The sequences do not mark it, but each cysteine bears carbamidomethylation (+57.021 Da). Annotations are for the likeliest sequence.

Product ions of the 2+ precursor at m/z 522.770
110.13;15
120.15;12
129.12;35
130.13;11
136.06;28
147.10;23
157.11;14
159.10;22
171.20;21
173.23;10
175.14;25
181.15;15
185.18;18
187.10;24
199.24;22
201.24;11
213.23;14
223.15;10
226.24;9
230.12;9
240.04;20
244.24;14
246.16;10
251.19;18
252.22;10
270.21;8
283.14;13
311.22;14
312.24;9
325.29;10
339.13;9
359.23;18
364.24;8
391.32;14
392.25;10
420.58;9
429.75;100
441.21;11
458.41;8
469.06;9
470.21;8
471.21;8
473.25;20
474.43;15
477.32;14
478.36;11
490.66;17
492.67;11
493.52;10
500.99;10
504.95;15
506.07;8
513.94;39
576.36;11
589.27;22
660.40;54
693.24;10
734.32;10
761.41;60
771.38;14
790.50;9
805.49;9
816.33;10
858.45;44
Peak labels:
- y1, 175.14
- y2, 246.16
- y3, 359.23
- y5, 589.27
- y6, 660.40
- y7, 761.41
- y8, 858.45
- y8²⁺, 429.75
- y9²⁺, 473.25
- b2, 187.10
- y1-H2O, 157.11
- a2, 159.10
- p-H2O²⁺, 513.94
Best match: VSPTADDLAR, probability 0.99
Chemical formula: C43H73N13O17
Monoisotopic mass: 1043.5247 Da
Intensity explained: 41%
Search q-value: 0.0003
Observed mass: 1043.525 Da
Order not shown by the fragments: none

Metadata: Source species: Salmonella phage SPN3US. For digestion, trypsin was used. Measurements were performed with Orbitrap Fusion Lumos as the instrument. Low-resolution MS/MS; allow 0.5 m/z on fragment masses.